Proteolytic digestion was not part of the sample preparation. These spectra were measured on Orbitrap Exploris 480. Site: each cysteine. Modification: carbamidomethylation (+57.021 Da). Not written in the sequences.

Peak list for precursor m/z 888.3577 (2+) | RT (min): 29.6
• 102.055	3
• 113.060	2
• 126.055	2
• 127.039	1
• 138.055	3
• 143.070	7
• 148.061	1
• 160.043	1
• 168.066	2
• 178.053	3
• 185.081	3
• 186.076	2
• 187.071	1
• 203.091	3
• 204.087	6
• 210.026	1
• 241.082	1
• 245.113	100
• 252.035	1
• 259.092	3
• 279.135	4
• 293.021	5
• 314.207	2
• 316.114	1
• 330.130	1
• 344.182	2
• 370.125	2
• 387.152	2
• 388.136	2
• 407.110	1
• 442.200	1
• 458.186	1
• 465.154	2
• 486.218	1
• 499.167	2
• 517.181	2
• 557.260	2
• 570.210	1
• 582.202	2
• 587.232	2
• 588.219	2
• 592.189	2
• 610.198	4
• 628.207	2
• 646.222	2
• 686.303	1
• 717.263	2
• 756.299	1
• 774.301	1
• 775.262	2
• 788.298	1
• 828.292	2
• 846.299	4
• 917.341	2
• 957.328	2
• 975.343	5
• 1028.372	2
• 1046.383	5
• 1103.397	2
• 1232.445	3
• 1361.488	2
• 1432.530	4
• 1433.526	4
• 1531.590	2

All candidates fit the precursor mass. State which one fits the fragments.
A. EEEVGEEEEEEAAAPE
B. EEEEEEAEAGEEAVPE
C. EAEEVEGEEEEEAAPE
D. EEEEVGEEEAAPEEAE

B, i.e. EEEEEEAEAGEEAVPE. b and y ions matched in the spectrum: 5 for A, 16 for B, 5 for C and 4 for D.

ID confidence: 99%
Explained peaks:
102.055  a1
148.061  y1
187.071  int. GE
241.082  b2-H2O
245.113  y2
259.092  b2
316.114  int. GEE
330.130  int. EEA
344.182  y3
370.125  b3-H2O
387.152  int. EAGE
388.136  b3
499.167  b4-H2O
517.181  b4
628.207  b5-H2O
646.222  b5
775.262  b6
828.292  b7-H2O
846.299  b7
957.328  b8-H2O
975.343  b8
1028.372  b9-H2O
1046.383  b9
1103.397  b10
1232.445  b11
1361.488  b12
1432.530  b13
1433.526  b13+i
1531.590  b14